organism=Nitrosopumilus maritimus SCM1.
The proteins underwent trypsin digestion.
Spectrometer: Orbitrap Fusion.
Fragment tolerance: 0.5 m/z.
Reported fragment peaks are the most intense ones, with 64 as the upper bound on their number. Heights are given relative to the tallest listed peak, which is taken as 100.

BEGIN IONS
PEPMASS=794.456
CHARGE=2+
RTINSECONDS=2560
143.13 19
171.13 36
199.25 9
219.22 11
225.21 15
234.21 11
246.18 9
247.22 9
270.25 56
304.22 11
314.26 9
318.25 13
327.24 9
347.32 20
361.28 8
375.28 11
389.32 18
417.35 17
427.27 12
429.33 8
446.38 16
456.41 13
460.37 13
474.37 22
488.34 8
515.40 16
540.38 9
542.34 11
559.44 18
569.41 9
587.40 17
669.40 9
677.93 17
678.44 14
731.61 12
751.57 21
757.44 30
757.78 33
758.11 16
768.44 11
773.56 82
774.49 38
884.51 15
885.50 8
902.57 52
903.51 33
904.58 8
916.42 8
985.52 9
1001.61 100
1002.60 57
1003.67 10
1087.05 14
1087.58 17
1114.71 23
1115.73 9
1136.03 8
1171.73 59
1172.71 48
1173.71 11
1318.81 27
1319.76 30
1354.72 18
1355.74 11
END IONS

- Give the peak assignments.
    234.21 y2 +SK
  347.32 y3 +I
  460.37 y4 +I
  773.56 y7 +PSE
  902.57 y8 +E
  1001.61 y9 +V
  1114.71 y10 +I
  1171.73 y11 +G
  1318.81 y12 +F
  171.13 b2 +GI
  270.25 b3 +V
  417.35 b4 +F
  474.37 b5 +G
  587.40 b6 +I
  1354.72 b13
  884.51 y8-H2O
  456.41 b5-H2O
  569.41 b6-H2O
  143.13 a2
  389.32 a4
  446.38 a5
  559.44 a6
  774.49 y7 isotope
  903.51 y8 isotope
  1002.60 y9 isotope
  1115.73 y10 isotope
  1172.71 y11 isotope
  1355.74 b13 isotope

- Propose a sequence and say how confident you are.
  GIVFGIVEPSEIISK, 0.99

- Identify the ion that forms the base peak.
  m/z 1001.61 represents y9, namely the last 9 residues (VEPSEIISK), charge 1+.

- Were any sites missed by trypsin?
  Missed sites: 0.

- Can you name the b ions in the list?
  b2, b3, b4, b5, b6 and b13.

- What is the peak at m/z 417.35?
  m/z 417.35: b4, the first 4 residues (GIVF), charge 1+.